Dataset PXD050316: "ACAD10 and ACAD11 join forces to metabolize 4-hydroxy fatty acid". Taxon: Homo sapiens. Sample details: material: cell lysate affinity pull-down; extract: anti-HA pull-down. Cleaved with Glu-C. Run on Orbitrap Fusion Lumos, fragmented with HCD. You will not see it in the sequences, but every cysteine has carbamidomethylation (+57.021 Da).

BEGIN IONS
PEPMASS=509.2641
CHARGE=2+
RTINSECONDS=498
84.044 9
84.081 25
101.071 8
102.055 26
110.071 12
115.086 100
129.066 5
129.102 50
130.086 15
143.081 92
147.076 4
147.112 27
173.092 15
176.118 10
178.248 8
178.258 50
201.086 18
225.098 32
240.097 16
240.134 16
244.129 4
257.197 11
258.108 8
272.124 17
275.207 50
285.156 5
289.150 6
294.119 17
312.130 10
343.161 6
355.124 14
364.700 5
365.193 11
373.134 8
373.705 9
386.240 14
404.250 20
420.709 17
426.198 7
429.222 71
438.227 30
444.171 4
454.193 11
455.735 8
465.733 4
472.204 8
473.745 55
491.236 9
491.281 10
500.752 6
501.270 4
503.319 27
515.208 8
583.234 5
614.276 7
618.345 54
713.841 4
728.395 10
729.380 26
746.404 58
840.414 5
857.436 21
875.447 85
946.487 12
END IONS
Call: AAEQDVEKK
Confidence in the match: confident, 99%
PTMs: none
Chemical formula: C42H72N12O17
Theoretical neutral mass: 1016.5138 Da
Precursor mass error: -0.2 ppm
Bonds covered: 8 of 8
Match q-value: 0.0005
Specificity: one end was not made by the enzyme
Order taken from the database: none
Annotated peaks: y1 +K (147.112), y2 +K (275.207), y3 +E (404.250), y4 +V (503.319), y5 +D (618.345), y6 +Q (746.404), y6++ (373.705), y7 +E (875.447), y7++ (438.227), y8 +A (946.487), y8++ (473.745), b2 +AA (143.081), b3 +E (272.124), b5 +QD (515.208), b6 +V (614.276), y1-H2O (129.102), y1-NH3 (130.086), y2-H2O (257.197), y3-H2O (386.240), y6-H2O (728.395), y6-NH3 (729.380), y6-H2O++ (364.700), y6-NH3++ (365.193), y7-H2O (857.436), y7-H2O++ (429.222), a2 (115.086), a3 (244.129), parent-NH3++ (500.752), internal-AE-CO (173.092), internal-AE (201.086), internal-EQ-H2O (240.097), internal-EQ (258.108), internal-QDV (343.161), internal-EQD-H2O (355.124), internal-EQD (373.134), internal-AEQD (444.171), internal-EQDV (472.204), Imm-E-H2O (84.044), Imm-K-NH3 (84.081), Imm-Q (101.071), Imm-E (102.055)